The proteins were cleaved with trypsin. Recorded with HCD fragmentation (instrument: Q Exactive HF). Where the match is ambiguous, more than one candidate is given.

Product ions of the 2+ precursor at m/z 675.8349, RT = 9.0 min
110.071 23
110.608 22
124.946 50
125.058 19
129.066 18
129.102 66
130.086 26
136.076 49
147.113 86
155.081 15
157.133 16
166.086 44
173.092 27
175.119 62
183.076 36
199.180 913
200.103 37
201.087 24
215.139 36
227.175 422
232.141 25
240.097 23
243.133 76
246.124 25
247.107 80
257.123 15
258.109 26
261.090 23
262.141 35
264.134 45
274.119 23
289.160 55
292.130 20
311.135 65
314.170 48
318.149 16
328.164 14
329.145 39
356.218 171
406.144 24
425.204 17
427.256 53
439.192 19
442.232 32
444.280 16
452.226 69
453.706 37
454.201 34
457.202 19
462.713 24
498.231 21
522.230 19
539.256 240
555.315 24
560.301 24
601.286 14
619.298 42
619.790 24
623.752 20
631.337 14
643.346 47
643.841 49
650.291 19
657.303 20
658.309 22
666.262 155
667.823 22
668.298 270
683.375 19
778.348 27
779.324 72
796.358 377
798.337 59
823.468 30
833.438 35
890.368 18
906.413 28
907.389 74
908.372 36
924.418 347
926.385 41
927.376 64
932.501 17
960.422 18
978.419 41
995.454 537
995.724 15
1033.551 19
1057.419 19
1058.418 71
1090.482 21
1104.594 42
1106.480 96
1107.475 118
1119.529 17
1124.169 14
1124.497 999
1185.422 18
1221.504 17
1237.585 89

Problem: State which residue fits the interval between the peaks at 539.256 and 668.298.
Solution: Delta = 129.042; match: glutamate (E) (residue mass 129.043).

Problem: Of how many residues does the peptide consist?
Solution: The peptide has 11 residues.

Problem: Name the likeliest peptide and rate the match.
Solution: IIEAQQESYNR
Confidence: 99%

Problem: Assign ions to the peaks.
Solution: y1+ = 175.119 | y2+ = 289.160 | y3+ = 452.226 | y4+ = 539.256 | y5+ = 668.298 | y6+ = 796.358 | y7+ = 924.418 | y7++ = 462.713 | y8+ = 995.454 | y8++ = 498.231 | y9+ = 1124.497 | y10+ = 1237.585 | y10++ = 619.298 | b2+ = 227.175 | b3+ = 356.218 | b4+ = 427.256 | b5+ = 555.315 | b6+ = 683.375 | y4-NH3+ = 522.230 | y5-H2O+ = 650.291 | y6-H2O+ = 778.348 | y6-NH3+ = 779.324 | y7-H2O+ = 906.413 | y7-NH3+ = 907.389 | y7-H2O++ = 453.706 | y7-NH3++ = 454.201 | y8-NH3+ = 978.419 | y9-H2O+ = 1106.480 | y9-NH3+ = 1107.475 | a2+ = 199.180 | internal EA-CO = 173.092 | internal EA-H2O = 183.076 | internal AQ = 200.103 | internal EA = 201.087 | internal IE-CO = 215.139 | internal QE-H2O = 240.097 | internal IE = 243.133 | internal QQ = 257.123 | internal QE = 258.109 | internal EAQ-H2O = 311.135 | internal IEA = 314.170 | internal AQQ = 328.164 | internal EAQ = 329.145 | internal IEAQ = 442.232 | internal EAQQ = 457.202 | immonium Y = 136.076

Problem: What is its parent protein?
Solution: Kelch-like protein 23 (F2P81_021180, A0A6A4RWJ2), residues 861 to 871 (not unique: other genes encoding it, 2).

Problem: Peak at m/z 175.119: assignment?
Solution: The signal at m/z 175.119 corresponds to y1+, namely the last residue (R), charge 1+.

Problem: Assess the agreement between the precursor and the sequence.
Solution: Calc. m/z 675.8360, error -1.7 ppm.

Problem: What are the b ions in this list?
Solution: b2, b3, b4, b5 and b6.